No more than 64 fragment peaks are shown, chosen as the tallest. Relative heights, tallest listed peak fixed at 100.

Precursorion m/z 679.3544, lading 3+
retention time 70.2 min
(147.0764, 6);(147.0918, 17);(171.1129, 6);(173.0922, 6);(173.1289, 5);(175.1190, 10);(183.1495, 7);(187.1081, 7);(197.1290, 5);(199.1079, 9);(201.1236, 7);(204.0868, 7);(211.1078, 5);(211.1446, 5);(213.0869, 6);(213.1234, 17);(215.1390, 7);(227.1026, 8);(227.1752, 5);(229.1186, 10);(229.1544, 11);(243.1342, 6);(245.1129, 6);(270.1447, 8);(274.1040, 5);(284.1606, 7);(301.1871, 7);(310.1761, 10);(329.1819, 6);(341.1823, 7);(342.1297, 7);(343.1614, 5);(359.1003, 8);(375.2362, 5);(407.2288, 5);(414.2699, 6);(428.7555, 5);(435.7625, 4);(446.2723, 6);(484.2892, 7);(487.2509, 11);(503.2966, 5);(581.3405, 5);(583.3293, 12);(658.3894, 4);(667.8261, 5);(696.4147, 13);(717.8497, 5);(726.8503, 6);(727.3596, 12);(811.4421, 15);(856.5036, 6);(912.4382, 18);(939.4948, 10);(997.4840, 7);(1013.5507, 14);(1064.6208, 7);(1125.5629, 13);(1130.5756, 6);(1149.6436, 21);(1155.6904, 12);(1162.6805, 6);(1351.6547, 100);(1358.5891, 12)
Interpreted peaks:
- 171.1129: b(2)
- 175.1190: y(1)
- 270.1447: int(ATP)
- 301.1871: a(4)
- 329.1819: b(4)
- 341.1823: int(AATP)
- 342.1297: int(PED)
- 375.2362: y(3)
- 446.2723: y(4)
- 583.3293: y(5)
- 667.8261: y(12)-NH3++
- 696.4147: y(6)
- 717.8497: y(13)-H2O++
- 726.8503: y(13)++
- 811.4421: y(7)
- 939.4948: y(8)
- 1125.5629: y(10)
- 1351.6547: y(12)
Best match: IGTGLAATPEDAQDIHASIR
Est. probability: 0.99
Could also be: none
PTMs: none
Share of listed intensity explained: 39%
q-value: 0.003
Measured neutral mass: 2035.041 Da
Order taken from the database: I1-G2, T3-G4, L5-A7, P9-E10, D11-A12, S18-I19

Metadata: Digest: trypsin. Acquisition instrument: Q Exactive.